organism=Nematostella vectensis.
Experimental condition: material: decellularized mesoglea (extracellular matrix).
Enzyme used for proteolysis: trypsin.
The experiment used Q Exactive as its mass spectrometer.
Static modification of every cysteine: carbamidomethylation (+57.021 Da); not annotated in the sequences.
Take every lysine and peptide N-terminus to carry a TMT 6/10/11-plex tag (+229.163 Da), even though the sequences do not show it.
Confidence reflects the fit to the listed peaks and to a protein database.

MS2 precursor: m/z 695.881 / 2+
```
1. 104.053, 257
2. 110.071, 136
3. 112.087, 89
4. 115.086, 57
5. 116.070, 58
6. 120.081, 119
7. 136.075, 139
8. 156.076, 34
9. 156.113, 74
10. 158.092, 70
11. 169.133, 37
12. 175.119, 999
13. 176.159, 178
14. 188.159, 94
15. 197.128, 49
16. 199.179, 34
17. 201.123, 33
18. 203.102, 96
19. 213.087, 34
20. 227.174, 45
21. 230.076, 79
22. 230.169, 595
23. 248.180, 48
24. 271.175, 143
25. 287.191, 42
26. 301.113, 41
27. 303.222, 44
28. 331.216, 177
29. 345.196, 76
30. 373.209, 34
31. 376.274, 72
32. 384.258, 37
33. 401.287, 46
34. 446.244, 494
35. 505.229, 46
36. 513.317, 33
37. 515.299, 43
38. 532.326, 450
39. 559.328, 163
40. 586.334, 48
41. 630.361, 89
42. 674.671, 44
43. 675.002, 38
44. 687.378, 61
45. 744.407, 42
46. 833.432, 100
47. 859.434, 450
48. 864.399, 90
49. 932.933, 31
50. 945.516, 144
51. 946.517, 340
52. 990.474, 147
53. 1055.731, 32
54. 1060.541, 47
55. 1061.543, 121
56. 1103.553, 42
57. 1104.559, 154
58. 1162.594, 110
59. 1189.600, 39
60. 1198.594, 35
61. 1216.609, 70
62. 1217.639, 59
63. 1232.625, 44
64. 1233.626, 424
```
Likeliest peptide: TDLANDMLLR, 99%
Modifications: only the fixed ones; Chemical formula: C56[13C]4H104N15[15N]O19S; Calculated mass: 1389.7489 Da; Bond coverage: 9 of 9; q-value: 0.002; Protein match: Trichohyalin-plectin-homology domain-containing protein (NEMVEDRAFT_v1g81851, A7RHV0); Residues: 416-425; Species: Nematostella vectensis; Order taken from the database: none
Identified fragments:
104.05	immonium M
112.09	immonium R-NH3
158.09	y(1)-NH3
175.12	y(1)
199.18	LL-CO internal
227.17	LL internal
230.08	ND internal
230.17	whole tag
271.18	y(2)-NH3
301.11	AND internal
303.22	a(1)
331.22	b(1)
384.26	y(3)-NH3
401.29	y(3)
446.24	b(2)
515.30	y(4)-NH3
532.33	y(4)
559.33	b(3)
630.36	b(4)
744.41	b(5)
859.43	b(6)
945.52	y(8)
990.47	b(7)
1060.54	y(9)
1103.55	b(8)